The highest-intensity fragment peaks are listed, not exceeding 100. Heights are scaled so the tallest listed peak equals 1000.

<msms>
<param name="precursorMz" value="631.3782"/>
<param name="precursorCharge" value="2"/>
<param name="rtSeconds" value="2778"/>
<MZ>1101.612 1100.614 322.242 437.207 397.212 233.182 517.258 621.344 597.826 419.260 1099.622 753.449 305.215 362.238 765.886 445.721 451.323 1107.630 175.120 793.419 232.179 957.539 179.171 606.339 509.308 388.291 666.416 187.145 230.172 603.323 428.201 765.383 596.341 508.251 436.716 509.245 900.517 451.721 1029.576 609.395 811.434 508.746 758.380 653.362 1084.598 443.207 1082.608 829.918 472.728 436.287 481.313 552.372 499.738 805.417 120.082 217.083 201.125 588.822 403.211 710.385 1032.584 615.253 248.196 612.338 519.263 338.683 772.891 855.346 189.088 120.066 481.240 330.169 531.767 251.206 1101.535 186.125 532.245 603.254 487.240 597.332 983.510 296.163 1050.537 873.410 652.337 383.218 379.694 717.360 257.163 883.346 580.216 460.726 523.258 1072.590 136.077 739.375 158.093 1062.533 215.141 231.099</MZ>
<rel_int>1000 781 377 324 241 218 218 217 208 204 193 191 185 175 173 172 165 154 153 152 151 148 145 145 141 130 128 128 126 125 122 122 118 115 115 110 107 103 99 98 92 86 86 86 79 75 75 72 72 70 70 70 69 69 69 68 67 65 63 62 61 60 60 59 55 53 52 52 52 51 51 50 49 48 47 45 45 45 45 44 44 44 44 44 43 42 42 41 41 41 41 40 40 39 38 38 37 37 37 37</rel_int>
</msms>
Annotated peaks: 451.323 (y1 +K(+304.21)), 552.372 (y2 +T), 609.395 (y3 +G), 666.416 (y4 +G), 753.449 (y5 +S), 900.517 (y6 +F), 362.238 (b1 +(+304.21)-G), 509.308 (b2 +F), 596.341 (b3 +S), 653.362 (b4 +G), 710.385 (b5 +G), 811.434 (b6 +T), 793.419 (b6-H2O), 481.313 (a2), 120.082 (Imm-F), 305.215 (whole tag)
ID: (+304.21)-GFSGGTK(+304.21)
How sure: 0.99
PTMs: a TMTpro tag on the N-terminus and a TMTpro tag on K7 | Calculated monoisotopic mass: 1260.7323 Da | Matched intensity: 17% | Backbone bonds with an ion: 6 of 6 | Source protein: Tuftelin-interacting protein 11 (Tfip11, Q9ERA6) | Precursor neutral mass: 1260.742 Da

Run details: The sample comes from Mus musculus. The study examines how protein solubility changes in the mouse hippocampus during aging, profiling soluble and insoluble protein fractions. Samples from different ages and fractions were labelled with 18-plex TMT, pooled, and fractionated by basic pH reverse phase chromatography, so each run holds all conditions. Recorded for this sample: run type: fraction series; material: hippocampus; fraction: 9. Proteolysis: trypsin. Acquired on Orbitrap Exploris 480 with HCD.